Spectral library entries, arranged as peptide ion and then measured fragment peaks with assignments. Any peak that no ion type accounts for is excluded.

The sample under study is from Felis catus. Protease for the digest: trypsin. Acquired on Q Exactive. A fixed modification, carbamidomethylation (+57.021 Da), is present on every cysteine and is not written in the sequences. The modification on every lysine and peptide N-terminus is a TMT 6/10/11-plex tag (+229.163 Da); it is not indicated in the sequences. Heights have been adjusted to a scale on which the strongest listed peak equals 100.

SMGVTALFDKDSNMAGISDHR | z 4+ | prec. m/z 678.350
104.053 10 imm. M
110.072 77 imm. H
112.088 5 imm. R-NH3
120.081 56 imm. F
175.119 43 y1
230.170 100 intact tag
312.178 84 y2
317.202 15 b1
505.261 30 b3
514.239 12 y4
604.335 26 b4
684.348 25 y6
687.365 17 b5-H2O
705.380 25 b5
735.382 11 int FDKD
755.379 17 y7
758.409 6 b6-H2O
776.419 39 b6
812.440 5 b11^2
889.494 14 b7
911.436 14 y14^2
912.979 20 b13^2
Match confidence: firm

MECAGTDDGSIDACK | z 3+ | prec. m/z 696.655
133.043 15 imm. C(cam)
230.171 100 intact tag
268.656 3 y2^2
361.210 4 b1
376.276 86 y1
490.255 17 b2
536.307 39 y2
607.343 38 y3
650.287 18 b3
693.320 4 a4
721.320 25 b4
722.374 57 y4
778.346 19 b5
835.449 9 y5
879.386 8 b6
994.408 12 b7
1109.441 4 b8
1166.460 5 b9
1235.472 15 b10-H2O
Match confidence: firm

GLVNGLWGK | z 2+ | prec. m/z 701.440
159.092 5 imm. W
230.171 100 intact tag
287.193 11 b1
372.281 9 a2
376.276 20 y1
400.276 15 b2
433.298 17 y2
499.347 8 b3
613.388 6 b4
619.380 9 y3
670.410 6 b5
692.926 5 precursor-NH3^2
755.497 5 a6
783.501 8 b6
789.487 4 y5
903.528 7 y6
Match confidence: good